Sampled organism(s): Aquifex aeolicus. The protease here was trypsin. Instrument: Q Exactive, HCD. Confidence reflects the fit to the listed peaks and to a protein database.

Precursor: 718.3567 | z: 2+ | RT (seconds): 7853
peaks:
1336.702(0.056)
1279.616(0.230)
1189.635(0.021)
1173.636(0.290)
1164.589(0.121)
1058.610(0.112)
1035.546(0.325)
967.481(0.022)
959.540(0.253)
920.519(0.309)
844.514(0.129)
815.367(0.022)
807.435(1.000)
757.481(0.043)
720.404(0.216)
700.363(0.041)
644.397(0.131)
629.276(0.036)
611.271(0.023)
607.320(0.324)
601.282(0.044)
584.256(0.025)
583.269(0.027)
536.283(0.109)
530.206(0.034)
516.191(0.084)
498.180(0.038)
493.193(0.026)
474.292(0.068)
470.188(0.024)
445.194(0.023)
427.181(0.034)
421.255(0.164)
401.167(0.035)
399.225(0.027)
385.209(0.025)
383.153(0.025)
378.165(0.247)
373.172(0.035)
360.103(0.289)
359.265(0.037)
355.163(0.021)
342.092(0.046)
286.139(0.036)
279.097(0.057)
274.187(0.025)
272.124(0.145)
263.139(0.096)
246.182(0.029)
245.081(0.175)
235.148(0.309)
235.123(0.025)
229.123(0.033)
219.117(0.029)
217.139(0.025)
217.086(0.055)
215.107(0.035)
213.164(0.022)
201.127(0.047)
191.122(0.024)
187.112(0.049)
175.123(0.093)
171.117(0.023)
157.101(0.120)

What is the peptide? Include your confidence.
GVDEDISIADFVR (prob. 0.99)

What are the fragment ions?
272.124 is b3, 274.187 is y2, 342.092 is internal-DED-H2O, 360.103 is internal-DED, 373.172 is a4, 383.153 is b4-H2O, 401.167 is b4, 421.255 is y3, 445.194 is internal-EDIS, 498.180 is b5-H2O, 516.191 is b5, 536.283 is y4, 601.282 is a6, 607.320 is y5, 611.271 is b6-H2O, 629.276 is b6, 720.404 is y6, 807.435 is y7, 920.519 is y8, 1035.546 is y9, 1164.589 is y10, 1279.616 is y11
Likely co-fragmented peptide: VYDVDSLGIDLVK, 2+, precursor 718.39. Ions: 246.182 is y2, 263.139 is b2, 359.265 is y3, 378.165 is b3, 474.292 is y4, 644.397 is y6, 757.481 is y7, 844.514 is y8, 959.540 is y9, 1058.610 is y10, 1173.636 is y11, 1336.702 is y12